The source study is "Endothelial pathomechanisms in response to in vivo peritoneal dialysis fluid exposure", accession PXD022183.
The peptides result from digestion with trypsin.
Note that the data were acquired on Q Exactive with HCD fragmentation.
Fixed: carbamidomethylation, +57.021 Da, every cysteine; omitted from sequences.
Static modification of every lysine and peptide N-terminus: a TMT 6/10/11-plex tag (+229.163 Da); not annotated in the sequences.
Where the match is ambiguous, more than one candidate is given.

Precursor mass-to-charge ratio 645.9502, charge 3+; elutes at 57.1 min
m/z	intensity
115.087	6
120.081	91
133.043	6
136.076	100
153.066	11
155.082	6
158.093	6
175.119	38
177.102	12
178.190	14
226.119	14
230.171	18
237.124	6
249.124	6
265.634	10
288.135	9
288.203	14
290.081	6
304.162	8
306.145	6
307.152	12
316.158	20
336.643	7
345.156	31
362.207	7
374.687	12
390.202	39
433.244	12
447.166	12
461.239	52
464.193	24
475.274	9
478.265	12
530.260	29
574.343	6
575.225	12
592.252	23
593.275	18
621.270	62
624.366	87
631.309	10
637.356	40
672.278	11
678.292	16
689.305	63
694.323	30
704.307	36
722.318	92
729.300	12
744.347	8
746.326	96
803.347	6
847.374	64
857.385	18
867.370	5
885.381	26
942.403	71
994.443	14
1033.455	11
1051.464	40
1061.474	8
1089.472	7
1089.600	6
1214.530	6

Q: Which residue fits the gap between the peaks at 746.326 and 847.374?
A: It works out to 101.048, which fits threonine (T) (residue mass 101.048).

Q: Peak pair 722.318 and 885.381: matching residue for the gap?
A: The gap equals 163.063 and corresponds to tyrosine (Y), which has a residue mass of 163.063.

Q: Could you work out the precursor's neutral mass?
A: The expression (m/z − 1.00728) × 3 evaluates to 1934.829 Da.

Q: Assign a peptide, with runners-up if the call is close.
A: CACTYGFTGPQCER (99%)

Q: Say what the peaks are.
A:
120.08 → Imm-F
133.04 → Imm-C(cam)
136.08 → Imm-Y
155.08 → int. GP
158.09 → y1-NH3+
175.12 → y1+
226.12 → int. PQ
230.17 → intact tag
249.12 → int. FT
288.14 → int. GFT-H2O
290.08 → int. CE
304.16 → y2+
306.15 → int. GFT
336.64 → y5-NH3++
345.16 → y5++
362.21 → a1+
390.20 → b1+
433.24 → a2+
447.17 → y3-NH3+
461.24 → b2+
464.19 → y3+
575.23 → y4-NH3+
592.25 → y4+
593.28 → a3+
621.27 → b3+
672.28 → y5-NH3+
689.31 → y5+
694.32 → a4+
704.31 → b4-H2O+
722.32 → b4+
729.30 → y6-NH3+
746.33 → y6+
847.37 → y7+
857.39 → a5+
867.37 → b5-H2O+
885.38 → b5+
942.40 → b6+
994.44 → y8+
1033.46 → y9-H2O+
1051.46 → y9+
1061.47 → a7+
1089.47 → b7+
1214.53 → y10+

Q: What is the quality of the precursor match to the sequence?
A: The theoretical value, m/z 645.9498, yields a relative error of +0.6 ppm.

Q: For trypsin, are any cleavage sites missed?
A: It has none.

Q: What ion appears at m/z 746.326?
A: The ion y6+ gives the peak at m/z 746.326; it corresponds to the last 6 residues (GPQCER), charge 1+.